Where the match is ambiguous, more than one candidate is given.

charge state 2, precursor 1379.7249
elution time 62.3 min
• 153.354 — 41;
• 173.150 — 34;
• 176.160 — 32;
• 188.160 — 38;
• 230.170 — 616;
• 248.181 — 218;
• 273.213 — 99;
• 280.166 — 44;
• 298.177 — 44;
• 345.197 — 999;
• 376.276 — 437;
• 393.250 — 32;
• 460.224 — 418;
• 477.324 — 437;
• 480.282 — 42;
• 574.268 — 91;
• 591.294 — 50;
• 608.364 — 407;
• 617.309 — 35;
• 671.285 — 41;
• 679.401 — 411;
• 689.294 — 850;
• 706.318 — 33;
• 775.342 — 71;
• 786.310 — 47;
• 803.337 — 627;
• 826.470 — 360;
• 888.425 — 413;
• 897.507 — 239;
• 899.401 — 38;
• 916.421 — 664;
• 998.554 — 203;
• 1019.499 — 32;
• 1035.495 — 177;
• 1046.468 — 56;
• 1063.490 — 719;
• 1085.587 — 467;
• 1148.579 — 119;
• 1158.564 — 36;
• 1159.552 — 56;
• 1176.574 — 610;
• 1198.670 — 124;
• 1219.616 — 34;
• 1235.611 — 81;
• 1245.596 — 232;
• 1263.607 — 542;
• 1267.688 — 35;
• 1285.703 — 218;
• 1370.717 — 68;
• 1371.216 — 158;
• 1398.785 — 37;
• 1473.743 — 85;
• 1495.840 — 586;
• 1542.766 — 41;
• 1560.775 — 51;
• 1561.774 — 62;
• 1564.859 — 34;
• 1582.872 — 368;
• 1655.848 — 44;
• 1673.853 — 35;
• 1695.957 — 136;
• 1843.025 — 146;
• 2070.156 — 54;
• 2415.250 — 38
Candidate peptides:
#1 [TMT6plex]-N[Deamidated]DNDNIFLSPLSISTAFAMTK[TMT6plex] [near certain]
Modifications: a TMT 6/10/11-plex tag on the N-terminus, deamidation on N1 and a TMT 6/10/11-plex tag on K21; Elemental formula: C117[13C]8H198N26[15N]2O39S; Calculated monoisotopic mass: 2757.4301 Da; Precursor mass error: +1.9 ppm; Share of listed intensity explained: 94%; Backbone bonds with an ion: 20 of 20; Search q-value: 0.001; Protein match: Antithrombin-III (Serpinc1, P32261); Taxon: Mus musculus; Precursor neutral mass: 2757.435 Da; Order not fixed by the main ion series: none
Ion assignments:
- b1, 345.197
- b4, 689.294
- b7, 1063.490
- b6, 916.421
- b5, 803.337
- intact tag, 230.170
- b8, 1176.574
- y12, 1495.840
- b9, 1263.607
- y8, 1085.587
- y1, 376.276
- y2, 477.324
- b2, 460.224
- a6, 888.425
- y4, 679.401
- y3, 608.364
- y13, 1582.872
- y5, 826.470
- y6, 897.507
- b9-H2O, 1245.596
- y10, 1285.703
- y7, 998.554
- a7, 1035.495
- prec-NH3²⁺, 1371.216
- y15, 1843.025
- y14, 1695.957
- y9, 1198.670
- a8, 1148.579
- b3, 574.268
- b11, 1473.743
- a9, 1235.611
- a5, 775.342
- prec-H2O²⁺, 1370.717
- b12 M+1, 1561.774
- b8-NH3, 1159.552
- b7-NH3, 1046.468
- y17, 2070.156
- b12, 1560.775
- b5-NH3, 786.310
- b13-H2O, 1655.848
- internal LSP, 298.177
- internal LSP-H2O, 280.166
- b4-H2O, 671.285
- b12-H2O, 1542.766
- b6-NH3, 899.401
- y11, 1398.785
- b8-H2O, 1158.564
- y10-H2O, 1267.688
- b13, 1673.853
- y13-H2O, 1564.859

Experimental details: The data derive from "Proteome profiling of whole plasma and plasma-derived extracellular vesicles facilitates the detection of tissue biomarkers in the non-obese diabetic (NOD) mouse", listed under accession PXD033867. Organism: Mus musculus. Plasma from pre-diabetic NOD mice (a type 1 diabetes model) was profiled as whole depleted plasma and as plasma-derived extracellular vesicle fractions. The aim was to test whether parallel analysis increases proteome depth and helps find tissue-enriched proteins. Recorded for this sample: strain: NOD; fraction: HiRIEF fraction 02. The protein sample was treated with trypsin for digestion. Instrument: Q Exactive HF; fragmentation: HCD.